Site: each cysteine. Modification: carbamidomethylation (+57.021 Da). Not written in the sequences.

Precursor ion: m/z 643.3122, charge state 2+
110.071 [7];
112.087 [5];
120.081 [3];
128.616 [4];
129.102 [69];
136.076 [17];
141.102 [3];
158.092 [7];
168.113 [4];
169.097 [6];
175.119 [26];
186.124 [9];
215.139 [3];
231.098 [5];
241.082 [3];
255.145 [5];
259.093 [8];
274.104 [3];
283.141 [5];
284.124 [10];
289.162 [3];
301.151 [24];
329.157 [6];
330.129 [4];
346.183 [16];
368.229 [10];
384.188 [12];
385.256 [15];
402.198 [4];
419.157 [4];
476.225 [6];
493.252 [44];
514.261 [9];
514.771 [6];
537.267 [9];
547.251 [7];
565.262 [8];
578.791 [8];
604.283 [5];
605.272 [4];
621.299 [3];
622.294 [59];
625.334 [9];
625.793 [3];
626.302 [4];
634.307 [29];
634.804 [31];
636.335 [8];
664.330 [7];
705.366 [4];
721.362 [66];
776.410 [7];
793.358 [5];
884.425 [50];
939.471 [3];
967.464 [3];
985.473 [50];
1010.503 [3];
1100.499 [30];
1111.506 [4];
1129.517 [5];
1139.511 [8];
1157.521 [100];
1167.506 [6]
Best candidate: KGDTYVEFGGGR (confidence 0.99)
PTMs: none | Molecular formula: C56H84N16O19 | Backbone bonds with an ion: 10 of 11 | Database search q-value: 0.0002 | Measured neutral mass: 1284.610 Da
Peak annotations:
110.071 [7] unassigned;
112.087 [5] immonium R-NH3;
120.081 [3] immonium F;
128.616 [4] unassigned;
129.102 [69] unassigned;
136.076 [17] immonium Y;
141.102 [3] unassigned;
158.092 [7] y(1)-NH3;
168.113 [4] b(2)-H2O;
169.097 [6] b(2)-NH3;
175.119 [26] y(1);
186.124 [9] b(2);
215.139 [3] unassigned;
231.098 [5] unassigned;
241.082 [3] unassigned;
255.145 [5] unassigned;
259.093 [8] unassigned;
274.104 [3] internal GDT;
283.141 [5] b(3)-H2O;
284.124 [10] b(3)-NH3;
289.162 [3] y(3);
301.151 [24] b(3);
329.157 [6] y(4)-NH3;
330.129 [4] unassigned;
346.183 [16] y(4);
368.229 [10] unassigned;
384.188 [12] b(4)-H2O;
385.256 [15] unassigned;
402.198 [4] b(4);
419.157 [4] unassigned;
476.225 [6] y(5)-NH3;
493.252 [44] y(5);
514.261 [9] unassigned;
514.771 [6] unassigned;
537.267 [9] a(5);
547.251 [7] b(5)-H2O;
565.262 [8] b(5);
578.791 [8] unassigned;
604.283 [5] y(6)-H2O;
605.272 [4] y(6)-NH3;
621.299 [3] unassigned;
622.294 [59] y(6);
625.334 [9] unassigned;
625.793 [3] unassigned;
626.302 [4] unassigned;
634.307 [29] precursor-H2O++;
634.804 [31] precursor-NH3++;
636.335 [8] a(6);
664.330 [7] b(6);
705.366 [4] unassigned;
721.362 [66] y(7);
776.410 [7] unassigned;
793.358 [5] unassigned;
884.425 [50] y(8);
939.471 [3] unassigned;
967.464 [3] y(9)-H2O;
985.473 [50] y(9);
1010.503 [3] unassigned;
1100.499 [30] y(10);
1111.506 [4] b(11);
1129.517 [5] unassigned;
1139.511 [8] y(11)-H2O;
1157.521 [100] y(11);
1167.506 [6] unassigned

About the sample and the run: Proteins were proteolysed with trypsin. Instrument: Orbitrap Exploris 480, HCD.